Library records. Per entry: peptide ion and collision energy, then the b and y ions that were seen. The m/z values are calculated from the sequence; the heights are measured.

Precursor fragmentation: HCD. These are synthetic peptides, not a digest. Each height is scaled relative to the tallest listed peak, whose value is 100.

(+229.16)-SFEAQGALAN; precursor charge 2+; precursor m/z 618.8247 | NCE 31
• 133.061=38 <y1>
• 204.098=34 <y2>
• 317.182=5 <y3>
• 464.271=3 <b2>
• 593.313=21 <b3>
• 664.350=20 <b4>
• 792.409=16 <b5>
• 849.430=36 <b6>
• 920.468=100 <b7>
• 1033.552=21 <b8>

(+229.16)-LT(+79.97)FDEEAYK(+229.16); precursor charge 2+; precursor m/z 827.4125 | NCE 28
• 343.254=54 <b1>
• 376.276=44 <y1>
• 524.268=39 <b2>
• 539.339=26 <y2>
• 610.376=41 <y3>
• 671.337=6 <b3>
• 739.419=22 <y4>
• 786.364=34 <b4>
• 868.461=62 <y5>
• 915.406=14 <b5>
• 983.488=34 <y6>
• 1044.449=14 <b6>
• 1115.486=4 <b7>
• 1130.557=100 <y7>
• 1278.549=6 <b8>
• 1311.571=4 <y8>

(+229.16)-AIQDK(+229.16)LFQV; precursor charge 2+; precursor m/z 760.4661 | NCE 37
• 246.145=6 <y2>
• 301.207=98 <b1>
• 393.213=2 <y3>
• 414.291=52 <b2>
• 507.821=64 <b5^2+>
• 542.350=28 <b3>
• 564.363=85 <b6^2+>
• 637.897=92 <b7^2+>
• 657.377=100 <b4>
• 701.927=72 <b8^2+>
• 863.555=41 <y5>
• 978.582=12 <y6>
• 1014.635=5 <b5>
• 1106.641=16 <y7>
• 1127.719=5 <b6>
• 1219.725=14 <y8>
• 1274.787=3 <b7>

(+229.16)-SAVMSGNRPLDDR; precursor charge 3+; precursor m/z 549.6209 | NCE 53
• 175.119=100 <y1>
• 290.146=84 <y2>
• 317.202=40 <b1>
• 388.239=84 <b2>
• 405.173=6 <y3>
• 487.308=52 <b3>
• 516.777=1 <b8^2+>
• 518.257=6 <y4>
• 615.310=13 <y5>
• 618.348=12 <b4>
• 705.380=3 <b5>
• 762.402=2 <b6>
• 876.445=2 <b7>

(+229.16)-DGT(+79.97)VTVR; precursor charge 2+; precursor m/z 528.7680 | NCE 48
• 175.119=100 <y1>
• 274.187=12 <y2>
• 345.197=23 <b1>
• 375.235=11 <y3>
• 402.219=14 <b2>
• 474.303=8 <y4>

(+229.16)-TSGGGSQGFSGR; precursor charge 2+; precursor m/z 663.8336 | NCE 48
• 175.119=100 <y1>
• 232.140=27 <y2>
• 319.172=25 <y3>
• 331.218=48 <b1>
• 418.250=29 <b2>
• 475.271=28 <b3>
• 523.262=28 <y5>
• 532.293=34 <b4>
• 589.314=80 <b5>
• 676.346=29 <b6>
• 804.405=37 <b7>
• 861.426=36 <b8>
• 996.449=26 <y11>

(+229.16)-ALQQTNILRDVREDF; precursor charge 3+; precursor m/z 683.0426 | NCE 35
• 166.086=15 <y1>
• 301.207=15 <b1>
• 414.291=23 <b2>
• 542.350=31 <b3>
• 665.325=69 <y5>
• 670.409=15 <b4>
• 691.901=100 <b10^2+>
• 780.352=8 <y6>
• 873.960=15 <y14^2+>
• 885.499=15 <b6>

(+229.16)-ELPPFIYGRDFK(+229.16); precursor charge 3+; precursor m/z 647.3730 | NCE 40
• 359.213=95 <b1>
• 376.276=17 <y1>
• 397.740=1 <y4^2+>
• 426.250=2 <y5^2+>
• 472.297=100 <b2>
• 507.782=2 <y6^2+>
• 523.344=35 <y2>
• 564.324=3 <y7^2+>
• 569.350=12 <b3>
• 637.858=3 <y8^2+>
• 638.371=18 <y3>
• 651.874=2 <b9^2+>
• 666.402=1 <b4>
• 686.385=19 <y9^2+>
• 709.388=6 <b10^2+>
• 734.911=65 <y10^2+>
• 791.453=14 <y11^2+>
• 813.471=32 <b5>
• 851.494=4 <y5>
• 926.555=9 <b6>
• 1014.557=9 <y6>
• 1089.618=1 <b7>
• 1127.641=4 <y7>
• 1146.640=1 <b8>
• 1274.709=4 <y8>
• 1371.762=15 <y9>
• 1468.815=8 <y10>

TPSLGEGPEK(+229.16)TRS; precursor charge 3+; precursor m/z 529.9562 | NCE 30
• 199.108=17 <b2>
• 286.140=5 <b3>
• 360.732=2 <y4^2+>
• 363.199=2 <y3>
• 399.224=3 <b4>
• 473.780=5 <y6^2+>
• 502.290=27 <y7^2+>
• 566.812=11 <y8^2+>
• 585.288=1 <b6>
• 595.322=100 <y9^2+>
• 651.864=40 <y10^2+>
• 695.380=98 <y11^2+>
• 743.907=14 <y12^2+>

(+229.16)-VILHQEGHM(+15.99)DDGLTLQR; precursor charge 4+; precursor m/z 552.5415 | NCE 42
• 175.119=42 <y1>
• 303.178=24 <y2>
• 329.239=53 <b1>
• 346.736=17 <b4^2+>
• 381.887=7 <b8^3+>
• 410.766=22 <b5^2+>
• 416.262=32 <y3>
• 442.323=97 <b2>
• 469.241=3 <b10^3+>
• 475.287=17 <b6^2+>
• 503.798=29 <b7^2+>
• 507.584=3 <b11^3+>
• 517.309=68 <y4>
• 526.591=3 <b12^3+>
• 555.407=100 <b3>
• 572.327=17 <b8^2+>
• 630.393=10 <y5>
• 687.415=42 <y6>
• 692.466=22 <b4>
• 789.383=2 <b12^2+>
• 802.442=15 <y7>
• 820.524=5 <b5>
• 917.469=14 <y8>
• 949.567=5 <b6>
• 1006.588=7 <b7>

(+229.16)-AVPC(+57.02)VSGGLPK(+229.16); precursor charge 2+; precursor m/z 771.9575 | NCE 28
• 301.207=31 <b1>
• 376.276=2 <y1>
• 400.276=100 <b2>
• 473.328=50 <y2>
• 572.323=12 <y9^2+>
• 586.413=3 <y3>
• 621.858=5 <y10^2+>
• 643.434=3 <y4>
• 657.359=3 <b4>
• 700.456=6 <y5>
• 756.428=6 <b5>
• 787.488=12 <y6>
• 843.460=3 <b6>
• 886.556=3 <y7>
• 957.503=3 <b8>
• 1046.587=1 <y8>
• 1070.587=9 <b9>
• 1143.639=37 <y9>
• 1242.708=3 <y10>

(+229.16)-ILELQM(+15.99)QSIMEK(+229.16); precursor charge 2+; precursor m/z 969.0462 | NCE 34
• 343.254=89 <b1>
• 376.276=67 <y1>
• 456.338=52 <b2>
• 505.318=35 <y2>
• 585.381=100 <b3>
• 636.359=54 <y3>
• 698.465=50 <b4>
• 749.443=17 <y4>
• 826.524=48 <b5>
• 836.475=33 <y5>
• 964.534=20 <y6>
• 973.559=7 <b6>
• 1101.618=4 <b7>
• 1111.569=7 <y7>
• 1188.650=4 <b8>
• 1239.627=7 <y8>
• 1301.734=4 <b9>
• 1352.712=4 <y9>
• 1481.754=2 <y10>
• 1594.838=2 <y11>